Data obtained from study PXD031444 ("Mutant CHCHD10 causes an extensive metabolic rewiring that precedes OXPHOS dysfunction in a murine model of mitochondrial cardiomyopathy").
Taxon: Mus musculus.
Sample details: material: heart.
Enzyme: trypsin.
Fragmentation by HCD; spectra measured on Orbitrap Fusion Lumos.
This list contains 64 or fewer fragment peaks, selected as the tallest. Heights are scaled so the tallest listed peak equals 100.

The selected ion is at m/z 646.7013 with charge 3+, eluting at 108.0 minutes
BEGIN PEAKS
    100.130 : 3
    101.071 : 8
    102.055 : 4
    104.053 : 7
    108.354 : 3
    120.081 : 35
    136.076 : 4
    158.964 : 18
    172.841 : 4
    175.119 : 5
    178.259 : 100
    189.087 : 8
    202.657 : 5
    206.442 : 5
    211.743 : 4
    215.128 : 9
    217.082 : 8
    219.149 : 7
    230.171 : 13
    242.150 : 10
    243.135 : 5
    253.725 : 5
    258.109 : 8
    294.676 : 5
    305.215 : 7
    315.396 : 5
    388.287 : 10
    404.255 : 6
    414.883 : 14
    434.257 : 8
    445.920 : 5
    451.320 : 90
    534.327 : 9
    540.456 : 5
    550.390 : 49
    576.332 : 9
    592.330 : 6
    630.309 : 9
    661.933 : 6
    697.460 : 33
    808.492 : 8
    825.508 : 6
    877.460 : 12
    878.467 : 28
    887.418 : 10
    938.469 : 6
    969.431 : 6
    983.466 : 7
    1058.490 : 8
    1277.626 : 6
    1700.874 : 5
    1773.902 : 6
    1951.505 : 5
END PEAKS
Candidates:
- TDLSNVQELLQFVK(tmtpro): 0.99
Mods: a TMTpro tag on K14; Formula: C81[13C]7H145N19[15N]2O27; Calculated monoisotopic mass: 1937.0794 Da; Mass error: +1.4 ppm; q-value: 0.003; From protein: Protein O-glucosyltransferase 1 (Poglut1, Q8BYB9); Measured neutral mass: 1937.082 Da; Residues the ladder does not order: T1-D2, L3-V6, Q7-E8
Peak annotations: 451.320 [y1]; 550.390 [y2]; 120.081 [imm. F]; 697.460 [y3]; 887.418 [b8]; 630.309 [b6]; 217.082 [b2]; 101.071 [imm. Q]; 189.087 [a2]; 808.492 [y4-NH3]; 305.215 [cleaved tag]; 983.466 [b9-NH3]; 825.508 [y4]; 102.055 [imm. E]